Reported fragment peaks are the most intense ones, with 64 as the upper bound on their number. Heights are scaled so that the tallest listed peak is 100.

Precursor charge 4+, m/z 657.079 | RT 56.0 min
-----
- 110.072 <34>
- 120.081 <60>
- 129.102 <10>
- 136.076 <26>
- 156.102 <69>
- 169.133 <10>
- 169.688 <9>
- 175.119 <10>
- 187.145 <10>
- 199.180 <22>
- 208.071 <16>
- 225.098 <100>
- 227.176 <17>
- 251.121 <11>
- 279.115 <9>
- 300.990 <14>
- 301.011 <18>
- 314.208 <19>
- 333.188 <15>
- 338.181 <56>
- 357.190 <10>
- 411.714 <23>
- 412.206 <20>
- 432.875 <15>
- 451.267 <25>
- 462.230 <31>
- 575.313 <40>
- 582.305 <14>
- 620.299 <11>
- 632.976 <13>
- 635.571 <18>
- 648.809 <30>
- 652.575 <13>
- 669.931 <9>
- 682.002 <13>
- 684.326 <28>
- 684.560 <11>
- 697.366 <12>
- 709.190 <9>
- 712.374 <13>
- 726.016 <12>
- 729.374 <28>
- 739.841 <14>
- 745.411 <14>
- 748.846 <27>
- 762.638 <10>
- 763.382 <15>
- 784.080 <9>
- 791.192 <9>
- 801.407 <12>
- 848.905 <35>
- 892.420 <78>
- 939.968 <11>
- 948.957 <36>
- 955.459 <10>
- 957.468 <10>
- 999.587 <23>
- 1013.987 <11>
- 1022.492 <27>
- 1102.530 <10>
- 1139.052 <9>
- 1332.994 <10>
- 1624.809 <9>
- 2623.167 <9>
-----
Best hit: SHLLMFLSK[Lactyl]EAGHFDQHLESAR [highly likely]
Bonds covered: 18 of 21 | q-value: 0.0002 | Protein match: Protein disulfide-isomerase (LOC113202737, A0A6J1RV84) | Protein positions: 254-275 | Observed mass: 2624.287 Da | Order taken from the database: S1-H2, D15-Q16, S20-A21
Ion assignments: 225.098 (b2+) | 892.420 (y15++) | 120.081 (imm(F)) | 338.181 (b3+) | 575.313 (y5+) | 948.957 (y16++) | 848.905 (y14++) | 110.072 (imm(H)) | 462.230 (y4+) | 648.809 (y11++) | 729.374 (b6+) | 684.326 (y12++) | 748.846 (y13++) | 1022.492 (y17++) | 451.267 (b4+) | 411.714 (y7-H2O++) | 199.180 (internal LL-CO) | 412.206 (y7-NH3++) | 227.176 (internal LL) | 763.382 (y19+++) | 333.188 (y3+) | 432.875 (y11+++) | 739.841 (y13-H2O++) | 582.305 (b5+) | 632.976 (y16+++) | 682.002 (y17+++) | 712.374 (y6+) | 652.575 (parent-H2O++++) | 620.299 (y10++) | 939.968 (y16-H2O++) | 1013.987 (y17-NH3++) | 251.121 (internal MF-CO) | 955.459 (y8+) | 175.119 (y1+) | 957.468 (b16++) | 1102.530 (y9+) | 279.115 (internal MF)

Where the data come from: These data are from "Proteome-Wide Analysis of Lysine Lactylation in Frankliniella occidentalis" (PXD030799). The biological material was derived from Frankliniella sp. BIOUG14947-G11. The sample: material: whole insect; extract: anti-lactyllysine immunoaffinity enrichment. Peptides were produced with trypsin as the protease. Which instrument and fragmentation? Q Exactive HF and HCD.